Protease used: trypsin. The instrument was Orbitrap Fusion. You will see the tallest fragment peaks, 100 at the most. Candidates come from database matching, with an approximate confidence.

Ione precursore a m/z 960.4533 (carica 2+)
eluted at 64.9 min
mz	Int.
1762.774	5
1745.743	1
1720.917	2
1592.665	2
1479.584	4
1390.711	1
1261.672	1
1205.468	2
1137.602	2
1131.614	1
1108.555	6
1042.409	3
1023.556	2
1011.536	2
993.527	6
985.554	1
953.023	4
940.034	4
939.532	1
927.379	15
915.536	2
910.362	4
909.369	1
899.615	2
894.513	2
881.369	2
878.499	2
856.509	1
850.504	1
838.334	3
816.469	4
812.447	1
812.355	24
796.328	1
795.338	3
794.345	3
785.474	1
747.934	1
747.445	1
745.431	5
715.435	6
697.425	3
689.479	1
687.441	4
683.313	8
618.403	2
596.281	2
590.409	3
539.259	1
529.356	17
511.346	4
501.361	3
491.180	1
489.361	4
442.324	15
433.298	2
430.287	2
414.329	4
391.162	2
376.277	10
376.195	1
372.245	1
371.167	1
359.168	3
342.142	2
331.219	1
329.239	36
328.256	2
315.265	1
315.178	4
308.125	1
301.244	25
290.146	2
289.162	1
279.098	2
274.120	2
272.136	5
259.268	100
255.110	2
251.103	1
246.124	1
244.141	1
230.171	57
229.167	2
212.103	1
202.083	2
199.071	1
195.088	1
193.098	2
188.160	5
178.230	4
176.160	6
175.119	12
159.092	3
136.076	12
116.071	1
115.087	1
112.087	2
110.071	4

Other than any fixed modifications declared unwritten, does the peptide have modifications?
Yes, modified as follows: a TMT 6/10/11-plex tag on the N-terminus and deamidation on N7.

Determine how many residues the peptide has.
Its length is 14 residues.

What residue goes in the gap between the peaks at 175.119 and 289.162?
The step is 114.043; asparagine (N) has residue mass 114.043 and matches it.

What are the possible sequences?
[TMT6plex]-VISWYDN[Deamidated]ESGYSNR [confident, 99%]

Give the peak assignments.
[(112.09, "imm R-NH3"), (136.08, "imm Y"), (159.09, "imm W"), (175.12, "y1"), (202.08, "internal SN"), (230.17, "tag ion"), (246.12, "internal SW-CO"), (251.10, "internal YS"), (272.14, "y2-NH3"), (274.12, "internal SW"), (279.10, "internal YD"), (289.16, "y2"), (301.24, "a1"), (308.13, "internal SGY"), (329.24, "b1"), (359.17, "y3-NH3"), (376.20, "y3"), (414.33, "a2"), (442.32, "b2"), (501.36, "a3"), (511.35, "b3-H2O"), (529.36, "b3"), (539.26, "y4"), (596.28, "y5"), (683.31, "y6"), (687.44, "a4"), (697.43, "b4-H2O"), (715.44, "b4"), (794.35, "y7-H2O"), (812.36, "y7"), (850.50, "a5"), (878.50, "b5"), (909.37, "y8-H2O"), (910.36, "y8-NH3"), (927.38, "y8"), (993.53, "b6"), (1042.41, "y9"), (1108.56, "b7"), (1205.47, "y10")]

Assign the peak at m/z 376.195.
m/z 376.195 is assigned as y3, that is, the last 3 residues (SNR), charge 1+.

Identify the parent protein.
Glyceraldehyde-3-phosphate dehydrogenase 1 (gapA, P09124), residues 309 to 322.

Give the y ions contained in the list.
y1, y2, y3, y4, y5, y6, y7, y8, y9 and y10.